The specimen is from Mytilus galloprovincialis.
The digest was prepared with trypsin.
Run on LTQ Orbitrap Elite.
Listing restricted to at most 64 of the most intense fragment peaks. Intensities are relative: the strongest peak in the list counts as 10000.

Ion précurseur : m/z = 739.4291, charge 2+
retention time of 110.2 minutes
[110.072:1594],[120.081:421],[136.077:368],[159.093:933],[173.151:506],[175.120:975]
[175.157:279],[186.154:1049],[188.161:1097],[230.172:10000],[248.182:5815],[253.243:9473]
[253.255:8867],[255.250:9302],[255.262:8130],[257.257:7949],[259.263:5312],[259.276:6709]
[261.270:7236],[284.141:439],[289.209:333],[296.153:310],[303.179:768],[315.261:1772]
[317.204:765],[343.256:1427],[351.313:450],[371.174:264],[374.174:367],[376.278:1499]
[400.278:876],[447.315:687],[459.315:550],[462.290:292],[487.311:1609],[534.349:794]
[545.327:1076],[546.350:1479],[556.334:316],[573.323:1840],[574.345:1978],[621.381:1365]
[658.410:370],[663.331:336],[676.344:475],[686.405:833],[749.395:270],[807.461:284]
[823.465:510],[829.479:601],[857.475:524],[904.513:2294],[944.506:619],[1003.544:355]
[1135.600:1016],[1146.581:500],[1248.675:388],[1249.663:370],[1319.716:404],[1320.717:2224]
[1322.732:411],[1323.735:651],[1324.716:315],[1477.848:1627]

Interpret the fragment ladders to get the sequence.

Precursor at m/z 739.4291 and 2+, hence neutral mass 1476.844 Da.

Starting from water plus a proton (19.018), the y series reads from the C-terminus:
y1 376.278: +357.260 = K(+229.16)
y2 447.315: +71.037 = A
y3 534.349: +87.034 = S
y4 621.381: +87.032 = S
y5 807.461: +186.080 = W
y6 904.513: +97.052 = P
y ion 1135.600: +231.087 = possibly A + C(+57.02)
Delta mass, final y ion to intact peptide (MH+): 342.25 = L/I with the terminal +229.16

b ladder, read from the N-terminal end, beginning with a proton (1.007):
b1 343.256: +342.249 = L/I with the terminal +229.16
b2 400.278: +57.022 = G
b3 487.311: +87.033 = S
b4 574.345: +87.034 = S
b6 857.475: +283.130 = possibly P + W
b7 944.506: +87.031 = S
Whole peptide (MH+, less water) minus the last b ion: 515.33 = residues left unassigned

matched_peptide = [TMT6plex]-LGSSPWSSAK[TMT6plex]; calculated_mass = 1476.834 Da. The ladders do not distinguish L from I.

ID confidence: near certain, 99%
Ions assigned:
| m/z | ion |
|---|---|
| 376.278 | y1+ |
| 447.315 | y2+ |
| 534.349 | y3+ |
| 621.381 | y4+ |
| 807.461 | y5+ |
| 904.513 | y6+ |
| 1135.600 | y9+ |
| 343.256 | b1+ |
| 400.278 | b2+ |
| 487.311 | b3+ |
| 574.345 | b4+ |
| 857.475 | b6+ |
| 944.506 | b7+ |
| 556.334 | b4-H2O+ |
| 315.261 | a1+ |
| 459.315 | a3+ |
| 546.350 | a4+ |
| 829.479 | a6+ |
| 1477.848 | parent+ |
| 159.093 | immonium W |
| 230.172 | intact tag |